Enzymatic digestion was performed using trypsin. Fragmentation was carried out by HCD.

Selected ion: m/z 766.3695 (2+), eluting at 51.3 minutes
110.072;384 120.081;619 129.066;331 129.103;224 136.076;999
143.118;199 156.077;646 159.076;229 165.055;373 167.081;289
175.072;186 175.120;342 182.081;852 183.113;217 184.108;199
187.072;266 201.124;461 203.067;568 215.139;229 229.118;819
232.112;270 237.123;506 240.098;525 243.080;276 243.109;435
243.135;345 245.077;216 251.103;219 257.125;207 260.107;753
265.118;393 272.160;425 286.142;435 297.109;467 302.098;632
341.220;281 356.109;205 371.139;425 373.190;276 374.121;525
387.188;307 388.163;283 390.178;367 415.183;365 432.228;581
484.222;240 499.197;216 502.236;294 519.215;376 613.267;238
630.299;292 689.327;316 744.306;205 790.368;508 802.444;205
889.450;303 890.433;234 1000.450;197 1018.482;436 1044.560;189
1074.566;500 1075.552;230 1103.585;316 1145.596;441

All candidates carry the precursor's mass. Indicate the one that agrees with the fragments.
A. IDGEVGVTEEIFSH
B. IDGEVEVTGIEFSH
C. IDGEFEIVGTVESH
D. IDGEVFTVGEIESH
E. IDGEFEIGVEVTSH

B

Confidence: 99%
Peak labels: b2 at 229.118, y1 at 156.077, internal DGE at 302.098, imm(F) at 120.081, y7 at 790.368, a2 at 201.124, y9 at 1018.482, y2 at 243.109, b3 at 286.142, internal TGI at 272.160, imm(H) at 110.072, y4 at 519.215, y3 at 390.178, b4 at 415.183, y6 at 689.327, a4 at 387.188, y8 at 889.450